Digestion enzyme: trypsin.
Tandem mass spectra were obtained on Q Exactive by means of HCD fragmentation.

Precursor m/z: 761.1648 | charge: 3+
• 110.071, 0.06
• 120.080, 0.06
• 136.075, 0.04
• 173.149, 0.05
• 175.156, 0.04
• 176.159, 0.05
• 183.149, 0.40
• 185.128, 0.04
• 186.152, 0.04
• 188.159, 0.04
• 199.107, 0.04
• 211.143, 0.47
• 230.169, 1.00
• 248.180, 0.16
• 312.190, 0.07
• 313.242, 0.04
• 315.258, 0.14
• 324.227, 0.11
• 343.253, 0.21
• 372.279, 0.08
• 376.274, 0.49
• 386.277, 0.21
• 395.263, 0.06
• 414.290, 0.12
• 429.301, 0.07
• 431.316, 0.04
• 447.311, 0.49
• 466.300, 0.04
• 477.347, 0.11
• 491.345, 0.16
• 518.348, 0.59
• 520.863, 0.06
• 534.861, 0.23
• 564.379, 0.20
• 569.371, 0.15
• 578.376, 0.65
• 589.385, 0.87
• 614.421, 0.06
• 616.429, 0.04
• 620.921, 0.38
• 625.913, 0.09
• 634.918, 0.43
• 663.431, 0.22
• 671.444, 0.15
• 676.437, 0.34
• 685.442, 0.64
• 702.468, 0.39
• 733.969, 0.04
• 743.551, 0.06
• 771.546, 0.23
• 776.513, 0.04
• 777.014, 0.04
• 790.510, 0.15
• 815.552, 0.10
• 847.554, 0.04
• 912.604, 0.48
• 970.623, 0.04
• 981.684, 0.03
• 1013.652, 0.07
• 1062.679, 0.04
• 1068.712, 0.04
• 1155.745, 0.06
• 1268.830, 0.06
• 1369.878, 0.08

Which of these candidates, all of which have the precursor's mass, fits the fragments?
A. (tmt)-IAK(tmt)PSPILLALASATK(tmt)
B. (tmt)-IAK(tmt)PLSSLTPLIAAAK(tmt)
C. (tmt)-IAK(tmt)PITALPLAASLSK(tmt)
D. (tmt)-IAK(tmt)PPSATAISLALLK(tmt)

B, i.e. (tmt)-IAK(tmt)PLSSLTPLIAAAK(tmt).

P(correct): 99%
Assignments: y1 = 376.27, y2 = 447.31, y3 = 518.35, y4 = 589.39, y5 = 702.47, y6 = 815.55, y7 = 912.60, y8 = 1013.65, b1 = 343.25, b2 = 414.29, b3 = 771.55, b3++ = 386.28, b5 = 981.68, b5++ = 491.35, b6 = 1068.71, b6++ = 534.86, b7 = 1155.75, b7++ = 578.38, b8 = 1268.83, b8++ = 634.92, b9 = 1369.88, b9++ = 685.44, b10++ = 733.97, b11++ = 790.51, y2-H2O = 429.30, b7-H2O++ = 569.37, b8-H2O++ = 625.91, b9-H2O++ = 676.44, a1 = 315.26, a3 = 743.55, internal PL-CO = 183.15, internal IA = 185.13, internal TP = 199.11, internal PL = 211.14, internal LTP = 312.19, internal PLI = 324.23, internal PLIA = 395.26, internal PLIAA = 466.30, intact tag = 230.17